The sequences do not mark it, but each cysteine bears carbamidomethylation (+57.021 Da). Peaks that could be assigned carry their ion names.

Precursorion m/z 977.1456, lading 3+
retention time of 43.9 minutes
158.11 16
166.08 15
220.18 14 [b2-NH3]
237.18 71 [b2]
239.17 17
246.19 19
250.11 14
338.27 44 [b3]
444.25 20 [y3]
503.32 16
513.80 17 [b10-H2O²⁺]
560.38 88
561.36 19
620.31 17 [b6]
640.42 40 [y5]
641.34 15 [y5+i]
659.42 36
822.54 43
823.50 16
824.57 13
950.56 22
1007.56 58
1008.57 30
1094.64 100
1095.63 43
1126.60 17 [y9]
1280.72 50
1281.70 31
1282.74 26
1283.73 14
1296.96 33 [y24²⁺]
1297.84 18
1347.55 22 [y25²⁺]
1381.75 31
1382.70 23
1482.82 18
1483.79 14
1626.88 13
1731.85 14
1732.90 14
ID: VHTPANATHDIFGTGQGVEDIEPVHCK
Confidence: very likely, 90%
Chemical formula: C126H193N37O42S
Calculated mass: 2928.3825 Da
Precursor error: +11.1 ppm
Bonds covered: 6 of 26
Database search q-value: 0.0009
Order taken from the database: V1-H2, P4-N6, A7-V18, E19-E22, P23-V24, H25-K27

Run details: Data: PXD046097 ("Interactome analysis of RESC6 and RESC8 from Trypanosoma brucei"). Source species: Trypanosoma brucei. The sample: strain: procyclic form 29-13; material: mitochondrial extract; extract: streptavidin pulldown of biotinylated proteins; genotype: RESC8-TurboID, RESC14 RNAi. Protein cleavage by trypsin. Fragmentation: HCD; instrument: Orbitrap Fusion Lumos. The fragment scans are low resolution (about ±0.5 m/z).